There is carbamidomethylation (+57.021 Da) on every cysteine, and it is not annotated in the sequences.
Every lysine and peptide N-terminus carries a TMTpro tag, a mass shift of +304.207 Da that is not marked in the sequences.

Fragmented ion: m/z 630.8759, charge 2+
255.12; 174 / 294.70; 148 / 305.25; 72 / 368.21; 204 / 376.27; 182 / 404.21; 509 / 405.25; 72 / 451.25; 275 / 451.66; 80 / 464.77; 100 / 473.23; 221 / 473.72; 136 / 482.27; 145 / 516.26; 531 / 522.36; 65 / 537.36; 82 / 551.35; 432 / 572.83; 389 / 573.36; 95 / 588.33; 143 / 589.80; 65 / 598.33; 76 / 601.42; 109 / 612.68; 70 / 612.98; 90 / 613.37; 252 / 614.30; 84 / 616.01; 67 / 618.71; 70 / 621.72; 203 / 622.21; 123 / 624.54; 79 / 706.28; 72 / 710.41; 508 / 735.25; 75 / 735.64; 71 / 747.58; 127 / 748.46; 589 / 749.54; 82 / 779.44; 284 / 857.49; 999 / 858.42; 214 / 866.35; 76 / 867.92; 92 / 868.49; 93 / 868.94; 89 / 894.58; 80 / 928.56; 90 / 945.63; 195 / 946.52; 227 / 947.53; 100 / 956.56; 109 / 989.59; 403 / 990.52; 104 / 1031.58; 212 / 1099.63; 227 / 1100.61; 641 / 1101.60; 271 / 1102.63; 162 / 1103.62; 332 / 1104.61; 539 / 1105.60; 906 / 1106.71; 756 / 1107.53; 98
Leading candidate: VFPMPLPR
P(correct): 0.98
Cleavages seen: 5 of 7 | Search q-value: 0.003 | Protein match: Condensin complex subunit 2 (NCAPH, Q15003) | Protein positions: 33-40 | Species: Homo sapiens | Precursor neutral mass: 1259.737 Da | Order not fixed by the main ion series: P5-L6, P7-R8
Interpreted peaks:
255.12; 174 [y2-17] / 294.70; 148 [?] / 305.25; 72 [?] / 368.21; 204 [y3-17] / 376.27; 182 [a1] / 404.21; 509 [b1] / 405.25; 72 [b1 iso1] / 451.25; 275 [?] / 451.66; 80 [?] / 464.77; 100 [?] / 473.23; 221 [?] / 473.72; 136 [?] / 482.27; 145 [y4] / 516.26; 531 [?] / 522.36; 65 [?] / 537.36; 82 [?] / 551.35; 432 [b2] / 572.83; 389 [?] / 573.36; 95 [?] / 588.33; 143 [?] / 589.80; 65 [?] / 598.33; 76 [?] / 601.42; 109 [?] / 612.68; 70 [?] / 612.98; 90 [?] / 613.37; 252 [y5] / 614.30; 84 [y5 iso1] / 616.01; 67 [?] / 618.71; 70 [?] / 621.72; 203 [?] / 622.21; 123 [?] / 624.54; 79 [?] / 706.28; 72 [?] / 710.41; 508 [y6] / 735.25; 75 [?] / 735.64; 71 [?] / 747.58; 127 [?] / 748.46; 589 [?] / 749.54; 82 [?] / 779.44; 284 [b4] / 857.49; 999 [y7] / 858.42; 214 [y7 iso1] / 866.35; 76 [?] / 867.92; 92 [?] / 868.49; 93 [?] / 868.94; 89 [?] / 894.58; 80 [?] / 928.56; 90 [?] / 945.63; 195 [?] / 946.52; 227 [?] / 947.53; 100 [?] / 956.56; 109 [?] / 989.59; 403 [b6] / 990.52; 104 [b6 iso1] / 1031.58; 212 [?] / 1099.63; 227 [?] / 1100.61; 641 [?] / 1101.60; 271 [?] / 1102.63; 162 [?] / 1103.62; 332 [?] / 1104.61; 539 [?] / 1105.60; 906 [?] / 1106.71; 756 [?] / 1107.53; 98 [?]

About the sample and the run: The sample was obtained from Homo sapiens. Protease used: trypsin. Ions fragmented via CID. Fragment masses are of low resolution, good to about 0.5 m/z.